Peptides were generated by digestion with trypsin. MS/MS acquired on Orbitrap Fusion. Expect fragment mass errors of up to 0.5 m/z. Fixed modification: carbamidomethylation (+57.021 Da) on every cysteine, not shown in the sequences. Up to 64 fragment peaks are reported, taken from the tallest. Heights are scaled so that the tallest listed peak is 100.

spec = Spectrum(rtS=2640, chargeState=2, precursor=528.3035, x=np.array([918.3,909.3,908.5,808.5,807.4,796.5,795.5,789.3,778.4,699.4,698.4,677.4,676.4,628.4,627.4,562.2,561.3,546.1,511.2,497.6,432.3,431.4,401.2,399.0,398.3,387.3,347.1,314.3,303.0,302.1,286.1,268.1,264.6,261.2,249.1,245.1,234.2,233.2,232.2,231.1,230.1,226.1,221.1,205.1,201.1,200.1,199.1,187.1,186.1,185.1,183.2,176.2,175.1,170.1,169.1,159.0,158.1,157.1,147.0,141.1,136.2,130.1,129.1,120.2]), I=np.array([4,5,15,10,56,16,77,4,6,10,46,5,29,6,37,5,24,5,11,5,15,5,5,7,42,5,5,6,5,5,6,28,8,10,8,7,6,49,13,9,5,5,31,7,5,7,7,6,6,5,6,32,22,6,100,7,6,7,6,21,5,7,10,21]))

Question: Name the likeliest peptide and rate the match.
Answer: LFPAVPQQR
Estimated probability: 0.99

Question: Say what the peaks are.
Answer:
imm. F: 120.2
y1-H2O: 157.1
y1: 175.1
a2: 233.2
b2: 261.2
y2-NH3: 286.1
y5++: 314.3
y7++: 398.3
a4: 401.2
y4-NH3: 511.2
y5: 627.4
y5 isotope: 628.4
y6: 698.4
y6 isotope: 699.4
y7-NH3: 778.4
y7: 795.5
y7 isotope: 796.5

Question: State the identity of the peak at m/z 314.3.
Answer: Ion y5++ is the peak at m/z 314.3: the last 5 residues (VPQQR), charge 2+.

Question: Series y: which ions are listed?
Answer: y1, y5, y6 and y7.

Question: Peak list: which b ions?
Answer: b2.

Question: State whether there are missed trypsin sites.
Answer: No, none.